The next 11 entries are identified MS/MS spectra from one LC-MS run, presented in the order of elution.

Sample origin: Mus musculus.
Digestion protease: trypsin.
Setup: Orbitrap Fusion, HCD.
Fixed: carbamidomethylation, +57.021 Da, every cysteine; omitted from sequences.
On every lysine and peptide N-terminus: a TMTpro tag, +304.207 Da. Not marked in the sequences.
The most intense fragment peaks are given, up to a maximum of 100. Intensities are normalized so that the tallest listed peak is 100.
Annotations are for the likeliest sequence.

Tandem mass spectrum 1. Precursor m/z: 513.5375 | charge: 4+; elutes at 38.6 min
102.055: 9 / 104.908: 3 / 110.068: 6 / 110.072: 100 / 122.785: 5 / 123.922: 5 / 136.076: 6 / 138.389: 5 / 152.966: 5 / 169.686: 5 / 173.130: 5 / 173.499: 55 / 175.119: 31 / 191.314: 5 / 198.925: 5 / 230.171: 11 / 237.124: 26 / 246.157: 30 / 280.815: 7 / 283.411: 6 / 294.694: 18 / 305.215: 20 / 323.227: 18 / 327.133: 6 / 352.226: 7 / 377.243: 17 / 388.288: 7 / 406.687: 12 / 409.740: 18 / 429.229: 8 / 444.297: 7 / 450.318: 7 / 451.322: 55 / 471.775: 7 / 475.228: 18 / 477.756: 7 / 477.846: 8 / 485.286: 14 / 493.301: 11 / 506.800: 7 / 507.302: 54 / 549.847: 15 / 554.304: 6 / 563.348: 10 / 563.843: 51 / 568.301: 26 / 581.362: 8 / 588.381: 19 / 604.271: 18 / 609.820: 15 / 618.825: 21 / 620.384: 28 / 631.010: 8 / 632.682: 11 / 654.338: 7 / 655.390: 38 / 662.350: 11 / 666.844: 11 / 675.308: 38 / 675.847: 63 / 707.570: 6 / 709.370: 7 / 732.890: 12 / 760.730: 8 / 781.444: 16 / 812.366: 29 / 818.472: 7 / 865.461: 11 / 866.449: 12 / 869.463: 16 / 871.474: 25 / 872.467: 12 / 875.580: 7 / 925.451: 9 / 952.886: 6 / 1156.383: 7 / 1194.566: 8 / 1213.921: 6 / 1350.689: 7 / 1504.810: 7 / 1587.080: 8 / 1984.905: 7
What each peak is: 451.322 y1+, 588.381 y2+, 294.694 y2++, 352.226 b3++, 818.472 b4+, 409.740 b4++, 568.301 b7++, 618.825 b8++, 1350.689 b9+, 675.847 b9++, 609.820 b8-H2O++, 666.844 b9-H2O++, 102.055 imm(E), 110.072 imm(H), 305.215 cleaved tag
ID: RLEDTSETNLHK [99%]
Mass error: -4.6 ppm; Observed mass: 2050.121 Da

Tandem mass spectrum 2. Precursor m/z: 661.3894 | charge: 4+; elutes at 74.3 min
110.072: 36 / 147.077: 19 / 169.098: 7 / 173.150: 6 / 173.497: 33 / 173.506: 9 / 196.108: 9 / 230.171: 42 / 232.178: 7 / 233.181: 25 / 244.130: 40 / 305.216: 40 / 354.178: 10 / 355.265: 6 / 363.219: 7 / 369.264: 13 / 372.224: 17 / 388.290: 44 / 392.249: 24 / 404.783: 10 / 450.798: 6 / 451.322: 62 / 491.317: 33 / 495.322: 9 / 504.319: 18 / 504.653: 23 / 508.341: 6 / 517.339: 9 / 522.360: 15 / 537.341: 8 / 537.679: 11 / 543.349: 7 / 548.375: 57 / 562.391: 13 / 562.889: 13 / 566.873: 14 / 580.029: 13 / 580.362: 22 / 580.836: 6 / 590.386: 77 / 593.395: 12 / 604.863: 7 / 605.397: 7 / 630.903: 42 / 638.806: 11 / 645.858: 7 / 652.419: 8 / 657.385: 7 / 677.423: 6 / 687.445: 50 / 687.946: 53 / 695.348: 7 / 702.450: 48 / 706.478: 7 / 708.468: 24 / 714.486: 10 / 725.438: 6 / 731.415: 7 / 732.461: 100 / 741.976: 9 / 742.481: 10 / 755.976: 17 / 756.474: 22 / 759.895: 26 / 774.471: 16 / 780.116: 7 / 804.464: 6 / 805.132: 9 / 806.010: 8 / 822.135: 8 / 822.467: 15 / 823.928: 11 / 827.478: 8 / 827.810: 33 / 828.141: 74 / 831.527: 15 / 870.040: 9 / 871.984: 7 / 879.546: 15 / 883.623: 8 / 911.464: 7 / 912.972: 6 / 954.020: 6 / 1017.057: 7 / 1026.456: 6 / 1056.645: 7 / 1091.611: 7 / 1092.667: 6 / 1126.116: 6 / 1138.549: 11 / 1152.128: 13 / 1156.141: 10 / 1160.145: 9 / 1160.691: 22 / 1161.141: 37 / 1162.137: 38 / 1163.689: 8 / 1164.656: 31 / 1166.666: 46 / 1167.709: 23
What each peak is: 451.322 y1+, 883.623 y2+, 562.889 y4++, 677.423 y6++, 871.984 y9++, 369.264 b1++, 450.798 b2++, 580.836 b4++, 759.895 b7++, 823.928 b8++, 731.415 b10+++, 305.216 cleaved tag
ID: KYMEENDQLKK [90%]
Mass error: +1.1 ppm; Observed mass: 2641.528 Da

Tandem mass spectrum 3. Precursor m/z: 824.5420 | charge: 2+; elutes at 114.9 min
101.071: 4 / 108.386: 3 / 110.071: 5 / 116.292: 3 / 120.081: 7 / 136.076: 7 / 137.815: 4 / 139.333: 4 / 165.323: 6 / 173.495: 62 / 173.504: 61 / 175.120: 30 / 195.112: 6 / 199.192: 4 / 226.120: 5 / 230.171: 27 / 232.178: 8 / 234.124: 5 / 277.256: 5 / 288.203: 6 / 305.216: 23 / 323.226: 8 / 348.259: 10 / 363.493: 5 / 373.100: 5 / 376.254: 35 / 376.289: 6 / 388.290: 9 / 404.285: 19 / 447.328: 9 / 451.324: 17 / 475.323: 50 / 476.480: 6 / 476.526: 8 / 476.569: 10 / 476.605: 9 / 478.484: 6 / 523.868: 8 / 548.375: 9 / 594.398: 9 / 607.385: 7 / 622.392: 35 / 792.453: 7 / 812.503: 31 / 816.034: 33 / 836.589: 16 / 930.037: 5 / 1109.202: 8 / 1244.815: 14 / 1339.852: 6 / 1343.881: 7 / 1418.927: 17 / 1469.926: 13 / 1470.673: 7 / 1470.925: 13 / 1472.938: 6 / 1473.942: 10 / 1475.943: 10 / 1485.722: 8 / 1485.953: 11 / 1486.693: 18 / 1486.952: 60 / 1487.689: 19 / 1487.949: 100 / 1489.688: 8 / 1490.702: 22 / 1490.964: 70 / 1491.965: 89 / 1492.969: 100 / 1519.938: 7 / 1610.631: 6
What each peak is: 175.120 y1+, 288.203 y2+, 812.503 y7+, 1244.815 y8+, 404.285 b1+, 836.589 b2+, 523.868 b4++, 376.289 a1+, 816.034 precursor-NH3++, 305.216 cleaved tag
ID: VKPLLNSIR [90%]
Mass error: +0.1 ppm; Observed mass: 1647.069 Da

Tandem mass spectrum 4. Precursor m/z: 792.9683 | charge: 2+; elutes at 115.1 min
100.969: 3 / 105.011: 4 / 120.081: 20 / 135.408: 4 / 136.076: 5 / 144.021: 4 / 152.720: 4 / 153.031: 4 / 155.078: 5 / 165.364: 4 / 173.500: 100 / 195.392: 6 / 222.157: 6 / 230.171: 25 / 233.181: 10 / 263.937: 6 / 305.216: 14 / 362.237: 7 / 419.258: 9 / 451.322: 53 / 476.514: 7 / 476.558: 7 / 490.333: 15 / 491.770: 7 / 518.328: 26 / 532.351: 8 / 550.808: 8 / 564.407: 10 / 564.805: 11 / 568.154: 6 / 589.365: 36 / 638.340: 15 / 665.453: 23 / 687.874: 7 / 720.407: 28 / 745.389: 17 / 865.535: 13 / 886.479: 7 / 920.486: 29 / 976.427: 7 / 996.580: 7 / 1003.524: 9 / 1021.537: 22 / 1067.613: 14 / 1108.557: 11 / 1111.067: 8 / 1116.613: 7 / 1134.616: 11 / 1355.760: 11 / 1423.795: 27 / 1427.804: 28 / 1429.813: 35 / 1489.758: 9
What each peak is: 451.322 y1+, 564.407 y2+, 665.453 y3+, 865.535 y5+, 996.580 y6+, 1067.613 y7+, 362.237 b1+, 419.258 b2+, 518.328 b3+, 589.365 b4+, 720.407 b5+, 920.486 b7+, 1021.537 b8+, 1134.616 b9+, 1003.524 b8-H2O+, 1116.613 b9-H2O+, 490.333 a3+, 305.216 cleaved tag
ID: GGVAMAETLK [99%]
Mass error: +1.2 ppm; Observed mass: 1583.922 Da

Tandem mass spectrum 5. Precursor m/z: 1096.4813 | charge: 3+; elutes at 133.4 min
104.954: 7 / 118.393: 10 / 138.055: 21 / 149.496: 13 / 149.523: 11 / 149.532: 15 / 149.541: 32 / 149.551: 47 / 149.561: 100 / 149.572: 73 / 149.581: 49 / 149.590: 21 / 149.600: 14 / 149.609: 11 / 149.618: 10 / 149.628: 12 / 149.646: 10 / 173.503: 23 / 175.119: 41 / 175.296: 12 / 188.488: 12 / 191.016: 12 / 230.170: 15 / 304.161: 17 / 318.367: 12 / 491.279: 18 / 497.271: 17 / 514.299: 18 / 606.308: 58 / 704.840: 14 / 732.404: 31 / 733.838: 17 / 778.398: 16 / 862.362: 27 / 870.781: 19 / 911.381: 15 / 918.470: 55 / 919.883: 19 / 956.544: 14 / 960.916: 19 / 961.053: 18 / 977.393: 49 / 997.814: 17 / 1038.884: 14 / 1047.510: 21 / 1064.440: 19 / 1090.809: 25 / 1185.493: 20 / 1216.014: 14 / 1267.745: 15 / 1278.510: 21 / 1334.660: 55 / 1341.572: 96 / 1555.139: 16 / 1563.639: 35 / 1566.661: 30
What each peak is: 175.119 y1+, 304.161 y2+, 514.299 y4+, 732.404 y6+, 918.470 y8+, 1047.510 y9+, 1334.660 y12+, 1341.572 y23++, 491.279 b2+, 606.308 b3+, 862.362 b12++, 919.883 b13++, 977.393 b14++, 1185.493 b18++, 1278.510 b20++, 497.271 y4-NH3+, 1090.809 precursor-NH3+++
ID: ADDSREEEEENDDDSSLEGEAFPLER [90%]
Mass error: +0.8 ppm; Observed mass: 3286.422 Da

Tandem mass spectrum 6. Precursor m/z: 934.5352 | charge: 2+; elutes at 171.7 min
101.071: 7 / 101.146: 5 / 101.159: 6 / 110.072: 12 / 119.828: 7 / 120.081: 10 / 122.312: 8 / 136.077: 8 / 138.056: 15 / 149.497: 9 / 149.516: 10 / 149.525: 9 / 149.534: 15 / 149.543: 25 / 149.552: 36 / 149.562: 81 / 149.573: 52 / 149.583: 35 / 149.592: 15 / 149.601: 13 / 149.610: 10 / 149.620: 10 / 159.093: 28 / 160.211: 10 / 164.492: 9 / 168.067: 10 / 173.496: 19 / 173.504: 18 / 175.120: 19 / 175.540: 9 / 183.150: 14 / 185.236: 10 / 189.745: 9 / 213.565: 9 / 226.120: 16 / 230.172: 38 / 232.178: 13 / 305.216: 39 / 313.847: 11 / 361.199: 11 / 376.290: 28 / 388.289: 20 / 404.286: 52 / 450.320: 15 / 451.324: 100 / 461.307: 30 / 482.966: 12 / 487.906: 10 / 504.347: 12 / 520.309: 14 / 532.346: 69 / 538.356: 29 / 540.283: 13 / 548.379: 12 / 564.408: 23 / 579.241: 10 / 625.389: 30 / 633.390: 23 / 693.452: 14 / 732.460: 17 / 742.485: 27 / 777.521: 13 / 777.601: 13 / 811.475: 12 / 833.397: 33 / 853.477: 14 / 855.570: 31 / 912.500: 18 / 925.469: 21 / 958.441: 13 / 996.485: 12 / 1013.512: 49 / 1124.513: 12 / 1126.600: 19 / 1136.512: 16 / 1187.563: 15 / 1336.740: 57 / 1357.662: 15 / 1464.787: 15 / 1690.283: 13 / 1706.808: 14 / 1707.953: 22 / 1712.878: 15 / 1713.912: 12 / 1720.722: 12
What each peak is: 451.324 y1+, 564.408 y2+, 693.452 y3+, 853.477 y4+, 1013.512 y5+, 1126.600 y6+, 1336.740 y8+, 1464.787 y10+, 404.286 b1+, 461.307 b2+, 532.346 b3+, 742.485 b5+, 855.570 b6+, 996.485 y5-NH3+, 376.290 a1+, 504.347 a3+, 226.120 GAP internal, 305.216 cleaved tag
ID: VGAPLICCEIK [99%]
Mass error: +0.1 ppm; Observed mass: 1867.056 Da

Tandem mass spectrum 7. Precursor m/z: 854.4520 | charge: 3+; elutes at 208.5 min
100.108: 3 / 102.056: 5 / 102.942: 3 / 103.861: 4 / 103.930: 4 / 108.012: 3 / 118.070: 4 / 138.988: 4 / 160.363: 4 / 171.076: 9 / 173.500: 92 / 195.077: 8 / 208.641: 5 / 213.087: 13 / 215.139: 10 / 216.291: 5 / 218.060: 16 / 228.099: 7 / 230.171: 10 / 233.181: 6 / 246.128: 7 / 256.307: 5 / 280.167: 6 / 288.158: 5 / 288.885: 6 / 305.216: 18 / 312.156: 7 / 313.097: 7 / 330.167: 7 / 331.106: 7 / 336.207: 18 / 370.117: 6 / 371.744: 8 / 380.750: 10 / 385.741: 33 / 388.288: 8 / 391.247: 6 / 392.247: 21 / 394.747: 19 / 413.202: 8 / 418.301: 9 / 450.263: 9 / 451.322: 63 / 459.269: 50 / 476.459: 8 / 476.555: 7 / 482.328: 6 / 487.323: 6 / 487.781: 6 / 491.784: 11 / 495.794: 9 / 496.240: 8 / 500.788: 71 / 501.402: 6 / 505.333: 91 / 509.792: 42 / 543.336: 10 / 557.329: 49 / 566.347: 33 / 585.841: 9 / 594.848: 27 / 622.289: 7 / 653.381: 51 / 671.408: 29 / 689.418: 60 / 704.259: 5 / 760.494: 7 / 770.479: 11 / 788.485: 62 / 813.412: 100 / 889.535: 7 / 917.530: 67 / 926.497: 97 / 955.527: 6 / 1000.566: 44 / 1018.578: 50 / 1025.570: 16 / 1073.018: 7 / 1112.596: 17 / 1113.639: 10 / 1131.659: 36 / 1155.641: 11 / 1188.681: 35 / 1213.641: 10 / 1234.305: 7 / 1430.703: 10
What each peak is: 451.322 y1+, 566.347 y2+, 653.381 y3+, 813.412 y4+, 926.497 y5+, 1025.570 y6+, 1112.596 y7+, 1213.641 y8+, 1430.703 y10+, 392.247 b1+, 505.333 b2+, 689.418 b4+, 788.485 b5+, 917.530 b6+, 1018.578 b7+, 1131.659 b8+, 1188.681 b9+, 487.323 b2-H2O+, 671.408 b4-H2O+, 770.479 b5-H2O+, 1000.566 b7-H2O+, 760.494 a5+, 889.535 a6+, 215.139 TL internal, 218.060 GC internal, 288.158 TSV internal, 312.156 VET-H2O internal, 330.167 VET internal, 413.202 PSVE internal, 102.056 imm(E), 305.216 cleaved tag
ID: SLPSVETLGCTSVICSDK [99%]
Mass error: -1.2 ppm; Observed mass: 2560.334 Da

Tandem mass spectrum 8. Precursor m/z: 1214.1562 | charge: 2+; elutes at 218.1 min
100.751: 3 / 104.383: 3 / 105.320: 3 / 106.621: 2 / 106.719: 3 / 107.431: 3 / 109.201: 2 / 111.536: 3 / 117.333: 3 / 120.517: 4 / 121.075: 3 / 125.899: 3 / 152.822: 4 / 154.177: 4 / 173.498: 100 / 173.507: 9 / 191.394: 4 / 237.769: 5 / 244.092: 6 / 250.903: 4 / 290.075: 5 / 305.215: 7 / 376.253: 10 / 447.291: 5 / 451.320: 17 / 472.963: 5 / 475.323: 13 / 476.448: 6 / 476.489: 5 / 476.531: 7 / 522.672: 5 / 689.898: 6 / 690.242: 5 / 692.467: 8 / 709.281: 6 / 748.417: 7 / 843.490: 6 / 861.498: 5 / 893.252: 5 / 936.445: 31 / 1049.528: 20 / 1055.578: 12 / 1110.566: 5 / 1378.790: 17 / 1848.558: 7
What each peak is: 451.320 y1+, 692.467 y3+, 1378.790 y9+, 689.898 y9++, 376.253 b1+, 475.323 b2+, 936.445 b6+, 1049.528 b7+, 305.215 cleaved tag
ID: AVCGEDLPPLTYDQLK [90%]
Mass error: -1.4 ppm; Observed mass: 2426.298 Da

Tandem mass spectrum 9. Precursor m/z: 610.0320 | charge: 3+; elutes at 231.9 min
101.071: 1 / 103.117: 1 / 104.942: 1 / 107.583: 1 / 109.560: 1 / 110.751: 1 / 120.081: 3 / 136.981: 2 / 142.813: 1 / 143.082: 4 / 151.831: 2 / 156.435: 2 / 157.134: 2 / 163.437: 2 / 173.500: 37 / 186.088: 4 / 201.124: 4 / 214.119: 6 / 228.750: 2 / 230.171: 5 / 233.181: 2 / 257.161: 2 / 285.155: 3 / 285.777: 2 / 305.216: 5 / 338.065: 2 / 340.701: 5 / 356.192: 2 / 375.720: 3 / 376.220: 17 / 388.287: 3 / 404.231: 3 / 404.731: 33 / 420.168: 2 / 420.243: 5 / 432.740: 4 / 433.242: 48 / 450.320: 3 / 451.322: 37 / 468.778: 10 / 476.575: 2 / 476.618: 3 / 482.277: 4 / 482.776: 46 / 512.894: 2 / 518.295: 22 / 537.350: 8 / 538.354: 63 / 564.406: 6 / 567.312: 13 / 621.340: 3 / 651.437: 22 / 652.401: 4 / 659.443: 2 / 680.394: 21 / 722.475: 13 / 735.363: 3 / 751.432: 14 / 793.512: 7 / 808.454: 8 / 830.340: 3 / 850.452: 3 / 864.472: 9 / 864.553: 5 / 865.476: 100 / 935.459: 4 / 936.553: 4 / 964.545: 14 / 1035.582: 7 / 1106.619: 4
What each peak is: 451.322 y1+, 538.354 y2+, 651.437 y3+, 722.475 y4+, 793.512 y5+, 864.553 y6+, 420.243 b1+, 567.312 b2+, 680.394 b3+, 751.432 b4+, 808.454 b5+, 865.476 b6+, 964.545 b7+, 1035.582 b8+, 1106.619 b9+, 652.401 a3+, 936.553 a7+, 143.082 AA internal, 186.088 AGG internal, 201.124 IS internal, 214.119 GGV internal, 285.155 AGGV internal, 120.081 imm(F), 305.216 cleaved tag
ID: DFLAGGVAAAISK [99%]
Mass error: -0.5 ppm; Observed mass: 1827.074 Da

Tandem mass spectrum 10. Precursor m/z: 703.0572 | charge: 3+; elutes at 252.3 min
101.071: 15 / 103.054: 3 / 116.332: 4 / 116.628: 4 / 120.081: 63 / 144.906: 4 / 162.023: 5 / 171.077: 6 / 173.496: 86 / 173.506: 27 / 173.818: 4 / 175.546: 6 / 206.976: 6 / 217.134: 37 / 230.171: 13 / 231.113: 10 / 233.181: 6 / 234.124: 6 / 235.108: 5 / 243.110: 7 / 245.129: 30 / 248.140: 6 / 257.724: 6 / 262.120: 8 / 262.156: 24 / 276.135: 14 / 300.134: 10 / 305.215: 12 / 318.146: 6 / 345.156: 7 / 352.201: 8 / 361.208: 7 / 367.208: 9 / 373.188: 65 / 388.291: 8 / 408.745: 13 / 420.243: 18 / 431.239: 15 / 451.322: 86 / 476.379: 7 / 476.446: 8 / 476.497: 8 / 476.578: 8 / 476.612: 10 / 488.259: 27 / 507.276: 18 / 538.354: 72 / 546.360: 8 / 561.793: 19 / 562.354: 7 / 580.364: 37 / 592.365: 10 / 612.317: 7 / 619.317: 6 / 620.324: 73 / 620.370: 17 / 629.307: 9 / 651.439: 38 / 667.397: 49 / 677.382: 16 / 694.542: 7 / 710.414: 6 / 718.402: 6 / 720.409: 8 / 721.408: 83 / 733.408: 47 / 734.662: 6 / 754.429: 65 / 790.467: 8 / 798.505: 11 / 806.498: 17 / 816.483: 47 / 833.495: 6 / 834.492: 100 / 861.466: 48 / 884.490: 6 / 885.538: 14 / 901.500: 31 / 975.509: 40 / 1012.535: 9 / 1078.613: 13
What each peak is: 451.322 y1+, 580.364 y2+, 667.397 y3+, 754.429 y4+, 901.500 y5+, 420.243 b1+, 507.276 b2+, 721.408 b4+, 834.492 b5+, 1078.613 b7+, 562.354 y2-H2O+, 1012.535 y6-NH3+, 816.483 b5-H2O+, 592.365 a3+, 806.498 a5+, 373.188 PFQ internal, 101.071 imm(Q), 120.081 imm(F), 305.215 cleaved tag
ID: DSLTLPFQFSSEK [99%]
Mass error: +0.2 ppm; Observed mass: 2106.150 Da
Probably mixed in: EADIQNFTSFISK/3 at m/z 703.39, with 538.354 y2+, 620.324 b3+, 651.439 y3+, 733.408 b4+, 798.505 y4+, 861.466 b5+, 885.538 y5+, 975.509 b6+

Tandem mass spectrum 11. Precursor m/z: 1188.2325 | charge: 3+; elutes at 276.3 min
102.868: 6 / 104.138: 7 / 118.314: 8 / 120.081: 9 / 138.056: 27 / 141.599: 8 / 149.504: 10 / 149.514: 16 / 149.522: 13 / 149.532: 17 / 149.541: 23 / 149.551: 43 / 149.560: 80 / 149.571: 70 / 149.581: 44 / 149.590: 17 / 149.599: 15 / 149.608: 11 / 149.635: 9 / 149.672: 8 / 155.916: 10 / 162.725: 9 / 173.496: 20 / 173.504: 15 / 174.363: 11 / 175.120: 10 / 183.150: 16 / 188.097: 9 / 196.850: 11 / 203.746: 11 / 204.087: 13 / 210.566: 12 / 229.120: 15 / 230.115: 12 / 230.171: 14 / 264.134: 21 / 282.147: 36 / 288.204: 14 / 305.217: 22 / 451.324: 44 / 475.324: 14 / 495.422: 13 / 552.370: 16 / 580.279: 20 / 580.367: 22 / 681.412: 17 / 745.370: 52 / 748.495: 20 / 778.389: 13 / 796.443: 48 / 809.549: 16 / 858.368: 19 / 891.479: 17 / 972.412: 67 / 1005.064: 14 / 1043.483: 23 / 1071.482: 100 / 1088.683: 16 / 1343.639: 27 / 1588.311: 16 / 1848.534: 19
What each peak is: 451.324 y1+, 580.367 y2+, 796.443 y4+, 1343.639 y9+, 580.279 b2+, 858.368 b4+, 972.412 b5+, 1071.482 b6+, 1043.483 a6+, 120.081 imm(F), 305.217 cleaved tag
ID: CDYDNVPTTVFTPLEYGCCGLSEEK [90%]
Mass error: +4.4 ppm; Observed mass: 3561.676 Da